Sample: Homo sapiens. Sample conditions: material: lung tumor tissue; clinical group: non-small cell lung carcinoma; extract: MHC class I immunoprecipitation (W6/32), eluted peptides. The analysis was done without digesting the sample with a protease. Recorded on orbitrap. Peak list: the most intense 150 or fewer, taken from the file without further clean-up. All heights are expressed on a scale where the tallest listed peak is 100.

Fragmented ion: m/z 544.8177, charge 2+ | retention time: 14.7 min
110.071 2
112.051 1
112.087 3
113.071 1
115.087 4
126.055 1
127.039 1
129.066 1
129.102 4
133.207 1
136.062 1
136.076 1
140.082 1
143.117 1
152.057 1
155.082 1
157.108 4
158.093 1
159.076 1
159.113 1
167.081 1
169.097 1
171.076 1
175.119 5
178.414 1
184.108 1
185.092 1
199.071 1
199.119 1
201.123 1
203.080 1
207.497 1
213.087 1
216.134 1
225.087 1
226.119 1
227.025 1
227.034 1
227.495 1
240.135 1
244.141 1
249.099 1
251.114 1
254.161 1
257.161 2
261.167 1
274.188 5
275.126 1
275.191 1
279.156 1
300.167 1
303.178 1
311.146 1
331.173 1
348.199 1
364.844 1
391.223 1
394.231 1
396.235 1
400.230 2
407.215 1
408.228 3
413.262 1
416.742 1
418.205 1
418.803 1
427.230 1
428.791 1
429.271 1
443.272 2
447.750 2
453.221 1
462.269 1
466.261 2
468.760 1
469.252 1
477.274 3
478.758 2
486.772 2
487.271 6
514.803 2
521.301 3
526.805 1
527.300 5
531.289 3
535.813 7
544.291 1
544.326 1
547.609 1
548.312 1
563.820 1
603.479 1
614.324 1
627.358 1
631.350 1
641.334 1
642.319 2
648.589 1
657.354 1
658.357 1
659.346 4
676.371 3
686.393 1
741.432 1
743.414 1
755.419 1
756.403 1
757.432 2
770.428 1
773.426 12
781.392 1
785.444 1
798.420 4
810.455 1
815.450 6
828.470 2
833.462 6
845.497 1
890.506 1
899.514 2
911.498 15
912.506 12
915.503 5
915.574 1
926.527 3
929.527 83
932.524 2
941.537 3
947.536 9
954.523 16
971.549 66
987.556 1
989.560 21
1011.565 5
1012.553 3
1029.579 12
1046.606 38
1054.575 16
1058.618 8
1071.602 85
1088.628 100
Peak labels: y2 +RV (274.188), y7 (845.497), y8 +S (932.524), b2 +RS (244.141), b3 +S (331.173), b4 +S (418.205), b5 +L (531.289), b6 +Q (659.346), b7 +R (815.450), b7^2 (408.228), b8 +R (971.549), y2-17 (257.161), y3-17 (413.262), y6-17 (741.432), y7-17 (828.470), y8-17 (915.503), b6-18 (641.334), b6-17 (642.319), b7-17 (798.420), b8-17 (954.523), b8-18^2 (477.274), a3 (303.178), a6 (631.350), p-18^2 (535.813), p (1088.628), imm(R-17) (112.087), y2+i (275.191)
Proposed peptide: RSSSLQRRV
Confidence: near certain
Mods: none | Calculated mass: 1087.6210 Da | Precursor mass error: -0.2 ppm | Intensity explained: 35% | Protein: Dedicator of cytokinesis protein 8 (DOCK8, Q8NF50) | Position in protein: 493-501 | Species: Homo sapiens | Observed mass: 1087.621 Da | Residues the ladder does not order: none